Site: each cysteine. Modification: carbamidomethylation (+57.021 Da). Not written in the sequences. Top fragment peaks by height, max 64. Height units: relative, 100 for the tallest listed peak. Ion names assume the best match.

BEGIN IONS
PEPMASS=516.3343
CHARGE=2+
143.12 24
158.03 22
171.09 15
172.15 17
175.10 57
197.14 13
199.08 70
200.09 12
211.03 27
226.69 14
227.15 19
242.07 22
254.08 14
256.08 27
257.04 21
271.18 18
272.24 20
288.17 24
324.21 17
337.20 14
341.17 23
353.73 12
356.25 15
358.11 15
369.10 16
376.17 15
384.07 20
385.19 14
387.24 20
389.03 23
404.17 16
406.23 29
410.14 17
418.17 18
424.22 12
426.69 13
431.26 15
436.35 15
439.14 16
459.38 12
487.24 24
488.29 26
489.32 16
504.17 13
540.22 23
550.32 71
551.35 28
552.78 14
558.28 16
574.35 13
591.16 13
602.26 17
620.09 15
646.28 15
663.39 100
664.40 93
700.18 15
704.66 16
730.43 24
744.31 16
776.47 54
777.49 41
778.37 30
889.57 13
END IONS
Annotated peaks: 143.12 b2; 158.03 y1-NH3; 175.10 y1; 256.08 b3; 271.18 y2-NH3; 288.17 y2; 387.24 y3; 550.32 y4; 551.35 y4+i; 663.39 y5; 776.47 y6; 889.57 y7
Best candidate: AALIIYVLR
Conf.: near certain
PTMs: none; Formula: C50H86N12O11; Error: +0.1 ppm; Intensity explained: 30%; Cleavages seen: 7 of 8; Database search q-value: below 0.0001; Protein match: Ptuative ATP synthase protein I (Tery_2205, Q112Z0); Taxon: Trichodesmium erythraeum; Precursor neutral mass: 1030.654 Da; Residues whose order the peaks leave open: none

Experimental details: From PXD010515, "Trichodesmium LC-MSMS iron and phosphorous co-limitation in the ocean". Sample from Trichodesmium erythraeum IMS101. Enzyme used for proteolysis: trypsin. Measurements were performed with Orbitrap Fusion as the instrument. Low-resolution MS/MS; allow 0.5 m/z on fragment masses.